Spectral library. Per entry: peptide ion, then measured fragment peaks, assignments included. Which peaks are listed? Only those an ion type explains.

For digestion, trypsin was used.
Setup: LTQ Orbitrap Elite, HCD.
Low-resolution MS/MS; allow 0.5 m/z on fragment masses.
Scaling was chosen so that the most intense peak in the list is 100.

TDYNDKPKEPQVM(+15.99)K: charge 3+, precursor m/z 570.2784
147.10 5 y1
189.13 24 a2
217.00 30 b2
294.21 6 y2
309.88 14 y5++
393.23 9 y3
546.47 10 b9++
551.02 17 y9++
564.58 27 precursor-H2O+++
608.47 10 y10++
618.40 19 y5
619.28 4 y5 isotope
665.52 23 y11++
747.12 100 y12++
804.64 31 y13++
875.51 5 y7
972.58 9 y8
973.50 5 y8 isotope
Match probability: 99%

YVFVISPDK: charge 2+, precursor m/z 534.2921
120.16 8 imm F
129.10 3 y1-H2O
147.06 4 y1
235.13 100 a2
262.27 4 y2
263.13 34 b2
341.20 3 y3-H2O
359.21 33 y3
360.17 7 y3 isotope
403.27 3 y7++
410.20 11 b3
411.23 2 b3 isotope
428.25 3 y4-H2O
446.25 25 y4
447.20 6 y4 isotope
481.28 3 a4
509.33 2 b4
541.31 2 y5-H2O
559.31 31 y5
560.33 6 y5 isotope
658.43 21 y6
659.39 6 y6 isotope
805.49 95 y7
904.58 7 y8
905.55 3 y8 isotope
Match probability: 99%

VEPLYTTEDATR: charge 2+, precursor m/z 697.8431
136.09 7 imm Y
175.12 6 y1
201.15 24 a2
211.09 50 b2-H2O
229.09 15 b2
326.15 6 b3
347.18 16 y3
439.20 3 b4
445.19 4 y4-NH3
462.28 11 y4
583.98 78 y10++
591.32 10 y5
592.38 3 y5 isotope
648.39 3 y11++
674.44 4 y6-H2O
692.33 19 y6
693.30 5 y6 isotope
793.41 59 y7
794.38 14 y7 isotope
956.48 100 y8
957.48 31 y8 isotope
1069.61 23 y9
1070.62 9 y9 isotope
1166.66 45 y10
1167.69 23 y10 isotope
Match probability: 99%

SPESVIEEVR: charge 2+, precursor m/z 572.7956
157.04 52 a2 or y1-H2O
175.10 17 y1
185.11 54 b2
274.21 32 y2
296.16 22 b3-H2O
314.15 40 b3
323.33 9 y5++
383.19 27 b4-H2O
401.23 27 b4
403.28 15 y3
482.22 28 b5-H2O
483.13 8 b5-H2O isotope
500.19 13 b5
529.49 95 y9++
532.26 51 y4
533.35 9 y4 isotope
563.97 36 precursor-H2O++
645.37 100 y5
646.39 22 y5 isotope
744.49 47 y6
745.44 15 y6 isotope
831.49 97 y7
832.52 38 y7 isotope
960.57 65 y8
961.56 27 y8 isotope
Match probability: 99%

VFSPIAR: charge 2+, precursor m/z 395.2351
86.20 7 imm L/I
120.06 65 imm F
157.11 4 y1-H2O
175.13 19 y1
219.18 62 a2
228.74 26 y4++
246.20 8 y2
247.15 19 b2
272.21 3 y5++
334.13 3 b3
359.23 9 y3
360.23 2 y3 isotope
439.26 4 y4-NH3
456.28 44 y4
457.30 8 y4 isotope
525.28 3 y5-H2O
543.36 100 y5
544.33 19 b5
672.42 7 y6-H2O
690.39 33 y6
691.43 10 y6 isotope
Match probability: 99%

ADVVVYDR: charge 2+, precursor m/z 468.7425
136.12 3 imm Y
159.15 7 a2
175.10 29 y1
187.07 27 b2
258.10 6 a3
272.13 5 y2-H2O
273.17 6 y2-NH3
286.12 40 b3
290.12 8 y2
357.22 7 a4
385.23 10 b4
436.24 11 y3-NH3
437.04 4 y3-NH3 isotope
453.26 31 y3
454.28 7 y3 isotope
552.28 100 y4
553.27 26 y4 isotope
651.40 94 y5
652.36 27 y5 isotope
750.41 27 y6
751.51 8 y6 isotope
865.46 4 y7
Match probability: 99%